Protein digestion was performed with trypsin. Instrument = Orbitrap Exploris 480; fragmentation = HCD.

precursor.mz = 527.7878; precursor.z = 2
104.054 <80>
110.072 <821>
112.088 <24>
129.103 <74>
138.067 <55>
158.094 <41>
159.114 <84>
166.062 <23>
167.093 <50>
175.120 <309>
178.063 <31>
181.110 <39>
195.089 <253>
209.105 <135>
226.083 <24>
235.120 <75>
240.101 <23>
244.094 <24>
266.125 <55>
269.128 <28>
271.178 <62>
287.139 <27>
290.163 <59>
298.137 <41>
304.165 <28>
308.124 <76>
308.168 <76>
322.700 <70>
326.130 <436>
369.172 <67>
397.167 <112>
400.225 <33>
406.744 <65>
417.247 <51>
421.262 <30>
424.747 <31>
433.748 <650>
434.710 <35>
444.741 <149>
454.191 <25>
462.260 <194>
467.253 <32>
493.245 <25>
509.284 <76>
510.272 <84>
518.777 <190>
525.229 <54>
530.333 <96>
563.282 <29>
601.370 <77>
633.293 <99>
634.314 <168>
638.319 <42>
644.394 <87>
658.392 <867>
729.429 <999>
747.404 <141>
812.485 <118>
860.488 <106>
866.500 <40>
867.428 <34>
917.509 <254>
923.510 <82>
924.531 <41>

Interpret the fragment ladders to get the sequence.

The precursor is at m/z 527.7878, its charge is 2+, and its neutral mass is 1053.561 Da.

y series (read from the C-terminus; start 19.018, water plus a proton):
y1 175.120: +156.102 = R
y2 304.165: +129.045 = E
y 563.282: +259.117 = a mass that would fit C + R, or K + M, or M + Q
y 634.314: +71.032 = A
y 747.404: +113.090 = L/I
y 860.488: +113.084 = L/I
y 917.509: +57.021 = G
Final y -> MH+: 137.06 = H

b series read N-terminus first; origin at a proton (1.007):
b2 195.089: +194.082 = a mass that would fit G + H
b4 421.262: +226.173 = perhaps L/I + L/I

Putting the steps together: HGLLA[259.117 Da]ER. This is not a full sequence. Any L could be I.

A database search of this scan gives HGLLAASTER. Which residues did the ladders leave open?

The gap of 259.117 is AST, calculated 259.117.
Whole peptide: calculated 1053.557 Da, measured 1053.561.

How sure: 0.99
Identified fragments: 175.120 (y1), 304.165 (y2), 563.282 (y5), 634.314 (y6), 747.404 (y7), 860.488 (y8), 917.509 (y9), 195.089 (b2), 421.262 (b4), 158.094 (y1-NH3), 287.139 (y2-NH3), 290.163 (b3-H2O), 167.093 (a2), 110.072 (imm H), 112.088 (imm R-NH3)
Further peaks fit a co-eluting peptide: MGHAGAIIER [z=2] - 326.130 (b3), 397.167 (b4), 417.247 (y3), 454.191 (b5), 525.229 (b6), 530.333 (y4), 601.370 (y5), 658.392 (y6), 729.429 (y7), 923.510 (y9)